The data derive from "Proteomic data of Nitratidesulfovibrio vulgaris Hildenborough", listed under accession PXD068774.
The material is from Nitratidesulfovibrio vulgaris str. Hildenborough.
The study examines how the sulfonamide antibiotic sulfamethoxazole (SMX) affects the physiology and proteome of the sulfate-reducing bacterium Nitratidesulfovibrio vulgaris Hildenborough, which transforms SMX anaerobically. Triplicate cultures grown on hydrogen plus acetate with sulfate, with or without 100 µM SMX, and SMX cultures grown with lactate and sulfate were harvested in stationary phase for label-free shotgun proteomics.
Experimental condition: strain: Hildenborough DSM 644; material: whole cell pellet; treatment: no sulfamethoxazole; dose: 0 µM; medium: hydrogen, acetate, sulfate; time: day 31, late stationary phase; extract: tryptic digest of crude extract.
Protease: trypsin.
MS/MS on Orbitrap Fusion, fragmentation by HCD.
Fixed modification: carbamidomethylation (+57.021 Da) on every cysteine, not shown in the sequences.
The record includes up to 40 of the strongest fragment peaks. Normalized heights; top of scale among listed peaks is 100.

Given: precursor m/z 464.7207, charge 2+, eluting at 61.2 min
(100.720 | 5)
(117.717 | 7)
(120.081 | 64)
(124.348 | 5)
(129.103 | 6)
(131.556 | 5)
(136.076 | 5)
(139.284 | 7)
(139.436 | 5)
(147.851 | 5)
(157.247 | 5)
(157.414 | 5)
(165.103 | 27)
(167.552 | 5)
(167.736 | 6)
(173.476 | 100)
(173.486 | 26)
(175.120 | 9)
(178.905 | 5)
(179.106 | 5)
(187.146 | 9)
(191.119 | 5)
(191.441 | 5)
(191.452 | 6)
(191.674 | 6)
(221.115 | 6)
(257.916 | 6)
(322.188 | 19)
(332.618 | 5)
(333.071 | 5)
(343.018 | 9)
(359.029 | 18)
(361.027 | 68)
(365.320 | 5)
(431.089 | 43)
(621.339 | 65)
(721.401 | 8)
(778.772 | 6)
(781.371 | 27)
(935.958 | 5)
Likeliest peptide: FCGLEFR, good, 95%
Mass error: -0.5 ppm
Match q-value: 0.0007
Protein's organism: Nitratidesulfovibrio vulgaris
Observed mass: 927.427 Da
Order taken from the database: G3-E5
Assignments:
immonium F: 120.08
y1: 175.12
y2: 322.19
y5: 621.34
y6: 781.37